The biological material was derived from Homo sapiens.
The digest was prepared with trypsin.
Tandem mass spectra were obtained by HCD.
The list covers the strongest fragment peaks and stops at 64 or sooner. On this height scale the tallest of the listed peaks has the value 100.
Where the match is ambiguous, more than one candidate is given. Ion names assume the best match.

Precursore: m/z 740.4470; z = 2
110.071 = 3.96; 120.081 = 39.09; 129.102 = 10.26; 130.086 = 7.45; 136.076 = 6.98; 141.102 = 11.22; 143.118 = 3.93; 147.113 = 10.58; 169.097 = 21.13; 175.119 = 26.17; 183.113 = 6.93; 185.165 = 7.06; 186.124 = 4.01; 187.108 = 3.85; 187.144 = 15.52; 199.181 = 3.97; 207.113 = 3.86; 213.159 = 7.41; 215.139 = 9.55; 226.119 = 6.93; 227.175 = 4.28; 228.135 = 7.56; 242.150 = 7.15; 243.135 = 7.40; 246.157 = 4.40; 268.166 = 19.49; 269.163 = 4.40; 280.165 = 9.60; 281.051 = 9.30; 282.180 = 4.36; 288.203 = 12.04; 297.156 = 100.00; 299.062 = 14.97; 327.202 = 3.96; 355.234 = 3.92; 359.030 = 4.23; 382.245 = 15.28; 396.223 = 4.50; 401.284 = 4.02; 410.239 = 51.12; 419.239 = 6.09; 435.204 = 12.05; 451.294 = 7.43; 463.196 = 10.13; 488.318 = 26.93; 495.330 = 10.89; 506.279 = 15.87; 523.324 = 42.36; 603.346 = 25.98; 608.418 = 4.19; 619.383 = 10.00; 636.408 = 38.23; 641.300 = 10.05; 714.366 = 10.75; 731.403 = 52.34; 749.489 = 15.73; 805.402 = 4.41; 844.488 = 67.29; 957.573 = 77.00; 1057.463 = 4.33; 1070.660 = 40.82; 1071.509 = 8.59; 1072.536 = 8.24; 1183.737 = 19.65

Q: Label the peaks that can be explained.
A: [(141.102, "a2"), (169.097, "b2"), (175.119, "y1"), (199.181, "LL-CO internal"), (227.175, "LL internal"), (242.150, "QL internal"), (269.163, "a3"), (288.203, "y2"), (297.156, "b3"), (355.234, "QLL internal"), (382.245, "a4"), (401.284, "y3"), (410.239, "b4"), (488.318, "y4"), (495.330, "a5"), (523.324, "b5"), (603.346, "y5"), (619.383, "b6-NH3"), (636.408, "b6"), (731.403, "y6"), (749.489, "b7"), (844.488, "y7"), (957.573, "y8"), (1070.660, "y9"), (1183.737, "y10")]

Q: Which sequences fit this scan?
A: PAQLLLLQDSLLR
Assignment confidence: 0.99